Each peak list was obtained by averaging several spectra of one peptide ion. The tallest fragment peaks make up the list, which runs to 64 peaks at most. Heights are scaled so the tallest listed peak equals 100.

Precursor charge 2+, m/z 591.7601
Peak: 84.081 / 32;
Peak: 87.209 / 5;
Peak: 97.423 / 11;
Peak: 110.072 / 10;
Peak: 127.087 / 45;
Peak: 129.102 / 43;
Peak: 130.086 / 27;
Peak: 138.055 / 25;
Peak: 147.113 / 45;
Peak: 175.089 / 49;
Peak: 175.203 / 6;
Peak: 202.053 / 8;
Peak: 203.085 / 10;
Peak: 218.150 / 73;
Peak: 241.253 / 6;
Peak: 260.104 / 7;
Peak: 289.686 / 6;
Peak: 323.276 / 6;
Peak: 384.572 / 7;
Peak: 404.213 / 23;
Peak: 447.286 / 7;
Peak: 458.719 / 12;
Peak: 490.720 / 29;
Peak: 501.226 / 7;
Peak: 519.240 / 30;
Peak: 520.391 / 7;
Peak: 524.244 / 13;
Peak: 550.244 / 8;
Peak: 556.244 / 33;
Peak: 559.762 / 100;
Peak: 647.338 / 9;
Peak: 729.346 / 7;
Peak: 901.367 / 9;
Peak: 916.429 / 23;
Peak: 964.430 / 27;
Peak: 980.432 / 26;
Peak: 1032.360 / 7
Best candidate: AMGEM(+15.99)KN(+0.98)GEAK
Estimated confidence: 99%
Mods: oxidation on M5 and deamidation on N7 | Theoretical neutral mass: 1181.5057 Da | Matched intensity: 75% | Species: Escherichia coli
Ion assignments: 84.08 [imm(K-NH3)] | 129.10 [y(1)-H2O] | 130.09 [y(1)-NH3] | 147.11 [y(1)] | 175.09 [a(2)] | 203.09 [b(2)] | 218.15 [y(2)] | 260.10 [b(3)] | 404.21 [y(4)] | 458.72 [y(9)-CH4SO(2+)] | 490.72 [y(9)(2+)] | 501.23 [y(5)-H2O] | 519.24 [y(5)] | 524.24 [y(10)-CH4SO(2+)] | 556.24 [y(10)(2+)] | 559.76 [p-CH4SO(2+)] | 647.34 [y(6)] | 901.37 [b(9)-CH4SO] | 916.43 [y(9)-CH4SO] | 980.43 [y(9)]

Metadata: Species of origin: Escherichia coli. Fragmentation: HCD.